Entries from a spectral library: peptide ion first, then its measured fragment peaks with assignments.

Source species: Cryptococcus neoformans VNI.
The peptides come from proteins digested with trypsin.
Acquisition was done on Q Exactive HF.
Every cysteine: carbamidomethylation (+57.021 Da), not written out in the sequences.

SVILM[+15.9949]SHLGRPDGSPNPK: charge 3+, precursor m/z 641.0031
[69.755,48]
[70.066,94] = imm(P)
[72.081,78] = imm(V)
[82.530,48]
[86.097,796] = imm(L/I)
[86.100,68]
[101.071,168]
[104.166,46]
[115.749,46]
[125.482,48]
[129.102,411] = y1-H2O
[136.076,642]
[147.077,48]
[147.113,50] = y1
[159.113,921] = a2
[159.410,50]
[161.092,49]
[174.904,52]
[175.119,74]
[182.081,383]
[185.165,56] = int(VI-CO)
[187.108,1000] = b2
[189.087,85]
[191.079,45]
[193.097,168]
[200.103,97]
[201.123,57]
[213.159,56] = int(VI)
[223.286,47]
[226.155,70] = y2-H2O
[239.103,725]
[244.165,294] = y2
[248.124,65]
[256.029,63]
[271.265,53]
[275.071,48]
[276.171,137]
[286.963,57]
[292.130,131]
[300.191,687] = b3
[313.188,49]
[349.151,98]
[350.136,59]
[367.161,151]
[391.197,54]
[412.839,45]
[413.276,158] = b4
[452.008,50]
[512.763,171] = y10(2+)
[518.276,91]
[541.609,94]
[555.809,73] = b10(2+)
[557.635,55]
[569.304,134] = y11(2+)
[578.969,131] = y16(3+)
[579.304,183] = y16(3+) 13C
[607.276,66]
[612.332,64]
[619.669,114] = precursor-CH4SO(3+)
[620.006,269]
[637.833,119] = y12(2+)
[681.347,86] = y13(2+)
[681.851,88] = b13-NH3(2+)
[722.867,66] = y14-CH4SO(2+)
[723.372,97] = y14-CH4SO(2+) 13C
[751.335,75]
[754.866,146] = y14(2+)
[811.403,76]
[1481.799,55]
P(correct): 0.99

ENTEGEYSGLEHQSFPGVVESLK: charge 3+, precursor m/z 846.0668
[52.252,36]
[53.090,34]
[56.050,40]
[58.206,33]
[61.981,36]
[66.786,41]
[68.214,38]
[70.066,97] = imm(P)
[72.081,149] = imm(V)
[74.061,260] = y1(2+)
[84.045,255] = imm(E-H2O)
[86.097,316] = imm(L/I)
[87.056,46] = imm(N)
[87.078,35]
[101.071,47] = imm(Q)
[102.055,372] = a1
[109.556,35]
[111.133,35]
[116.071,110]
[120.081,217] = imm(F)
[129.102,77] = y1-H2O
[130.086,33] = y1-NH3
[136.075,119] = imm(Y)
[147.112,124] = y1
[155.081,42] = int(PG)
[181.060,69]
[187.071,84] = int(EG)
[197.128,43]
[198.087,63]
[199.071,162]
[199.108,101]
[203.102,80] = int(TE-CO)
[204.134,71]
[209.055,62]
[213.087,228] = int(TE-H2O)
[215.138,88] = int(LE-CO)
[216.098,225] = a2
[226.082,650] = b2-H2O
[227.066,113] = b2-NH3
[231.097,271] = int(TE)
[233.497,36]
[243.133,89] = int(LE)
[244.092,847] = b2
[254.149,50] = int(PGV)
[269.160,36]
[270.107,56] = int(TEG-H2O)
[281.124,159]
[288.118,103] = int(TEG)
[294.951,38]
[298.104,38] = int(EGE-H2O)
[299.135,270]
[304.058,95]
[309.118,336]
[310.102,75]
[313.188,45]
[316.113,70] = int(EGE)
[327.129,1000] = b3-H2O
[328.112,43] = b3-NH3
[345.140,262] = b3
[347.228,131] = y3
[367.123,48]
[399.148,37]
[403.181,752]
[410.167,69]
[411.149,56]
[412.146,67]
[414.744,219] = y8(2+)
[417.160,60] = int(TEGE)
[417.194,67]
[421.133,60]
[428.177,71]
[429.161,66]
[438.161,607]
[439.141,82]
[439.170,56]
[456.171,321] = b4-H2O
[474.182,92] = b4
[476.271,64] = y4
[478.153,45]
[495.183,177]
[496.172,40]
[513.191,186] = b5-H2O
[515.944,43]
[546.239,132]
[575.338,104] = y5
[606.212,63]
[624.227,80]
[642.235,96] = b6-H2O
[660.247,53] = b6
[664.352,54] = y12(2+)
[711.997,76]
[729.378,39]
[813.925,80] = y15(2+)
[814.011,45]
[828.481,193] = y8
[1094.644,49]
[1992.061,40]
[2043.474,42]
[2262.347,43]
[2533.815,43]
P(correct): 0.99

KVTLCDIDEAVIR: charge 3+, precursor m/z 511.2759
[55.055,12]
[60.646,10]
[64.257,10]
[69.071,30]
[70.066,133]
[72.081,191] = imm(V)
[84.045,29] = imm(E-H2O)
[84.081,104] = imm(K-NH3)
[86.097,1000] = imm(L/I)
[88.040,66] = imm(D)
[102.055,90] = imm(E)
[104.053,12]
[116.017,16]
[120.081,65]
[129.102,176]
[133.043,54] = imm(C(cam))
[136.076,43]
[143.118,11]
[147.113,34]
[167.093,24]
[173.092,67]
[173.128,83] = int(VT-CO)
[175.119,129] = y1
[183.113,19] = int(VT-H2O)
[183.149,13]
[185.056,28]
[185.165,16]
[187.144,18] = int(TL-CO)
[199.181,14]
[201.123,113] = int(VT)
[211.144,10] = b2-NH3
[215.139,27] = int(TL)
[217.082,37] = int(DE-CO)
[217.133,56]
[219.149,45]
[227.102,12]
[227.175,27]
[228.134,14]
[228.170,46] = b2
[229.118,39] = int(DI)
[233.164,10]
[245.076,95] = int(DE)
[245.128,29]
[247.144,21]
[249.159,28]
[271.176,21] = y2-NH3
[276.064,71] = int(CD)
[286.176,18]
[287.671,12]
[288.202,115] = y2
[301.669,11] = b5(2+)
[304.132,15]
[310.009,12]
[313.679,12]
[316.114,14] = int(DEA)
[329.218,49] = b3
[340.259,12]
[344.144,23] = int(DID)
[359.182,16] = b6(2+)
[370.244,10] = y3-NH3
[387.271,201] = y3
[389.148,29] = int(LCD)
[398.239,11]
[399.222,17]
[401.727,39]
[414.306,22] = a4
[415.180,16] = int(DEAV)
[442.301,101] = b4
[454.894,11]
[458.249,27]
[458.307,263] = y4
[463.266,13]
[490.194,23] = int(TLCD)
[504.173,23] = int(CDID)
[563.237,11]
[569.339,23] = y5-H2O
[587.350,166] = y5
[602.332,35] = b5
[609.298,26]
[684.369,18] = y6-H2O
[696.711,10]
[702.376,276] = y6
[712.325,28]
[717.358,198] = b6
[719.358,15]
[774.396,18]
[775.434,15]
[830.444,25] = b7
[1302.171,10]
[1361.038,11]
P(correct): 0.99

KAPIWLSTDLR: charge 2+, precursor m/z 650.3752
[70.066,258] = imm(P)
[72.081,323]
[74.061,47] = imm(T)
[84.045,42]
[84.081,254] = imm(K-NH3)
[86.097,1000] = imm(L/I)
[101.071,58]
[101.108,44] = a1
[102.055,65]
[110.072,78]
[120.081,142]
[129.102,728]
[130.086,38]
[133.043,256]
[136.076,414]
[141.102,28]
[143.118,41]
[147.113,132]
[155.118,56]
[157.134,32]
[159.092,44] = imm(W)
[169.097,55]
[171.113,43]
[173.129,34]
[175.119,71] = y1
[182.129,30] = b2-H2O
[183.113,56] = b2-NH3
[183.149,193]
[185.129,33]
[185.165,35]
[187.108,98]
[187.144,37]
[199.181,64]
[200.139,212] = b2
[201.124,55]
[211.144,197]
[213.160,66]
[215.139,59]
[227.176,34]
[228.135,26]
[229.119,25]
[230.129,26]
[232.111,138]
[237.135,28]
[244.166,32]
[249.160,817]
[258.124,320]
[260.107,130]
[261.158,33]
[262.086,50]
[274.122,156]
[277.155,294]
[280.096,543]
[284.160,34]
[288.203,829] = y2
[294.182,27]
[324.101,54]
[332.161,33]
[332.193,171]
[345.159,36]
[346.176,103]
[354.183,28]
[371.208,192]
[375.170,52]
[388.234,27]
[393.180,331]
[397.224,66] = int(PIW)
[409.191,26]
[410.277,48] = b4
[417.250,28]
[417.706,54]
[418.155,35]
[423.171,64]
[431.261,82]
[437.185,277]
[440.230,37]
[445.243,86]
[455.306,41]
[486.767,26]
[487.261,30]
[502.299,176]
[503.245,32]
[510.309,34] = int(PIWL)
[512.270,83]
[531.240,136]
[541.279,38]
[550.809,271] = y9(2+)
[556.799,72]
[586.328,50] = y10(2+)
[591.310,121] = y5
[593.800,38]
[601.368,146]
[641.865,27] = precursor-NH3(2+)
[704.392,90] = y6
[709.444,28] = b6
[764.430,238]
[813.415,26]
[863.495,78]
[890.474,60] = y7
[1023.531,33]
P(correct): 0.99